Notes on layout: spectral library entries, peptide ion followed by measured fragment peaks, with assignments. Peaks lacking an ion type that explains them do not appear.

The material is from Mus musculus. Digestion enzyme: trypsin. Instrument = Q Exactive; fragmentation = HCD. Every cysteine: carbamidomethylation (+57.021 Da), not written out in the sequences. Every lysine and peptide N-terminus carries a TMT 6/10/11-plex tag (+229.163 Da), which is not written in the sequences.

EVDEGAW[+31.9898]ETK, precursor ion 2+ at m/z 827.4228
230.170 100 cleaved tag
331.218 24 a1
359.213 52 b1
376.276 33 y1
430.286 9 a2
458.281 18 b2
477.324 24 y2
573.308 60 b3
588.357 2 y3-H2O
606.367 5 y3
674.355 6 a4
702.350 13 b4
759.372 9 b5
802.414 4 a6
807.409 14 y4-NH3
824.435 6 y4
830.411 5 b6
895.473 4 y5
952.492 17 y6
1048.479 5 b7
1063.524 3 y7-H2O
1081.536 10 y7
1149.524 2 a8
1177.518 3 b8
1196.568 5 y8
1295.625 3 y9
1296.627 5 y9 M+1
Confidence: highly likely, 90%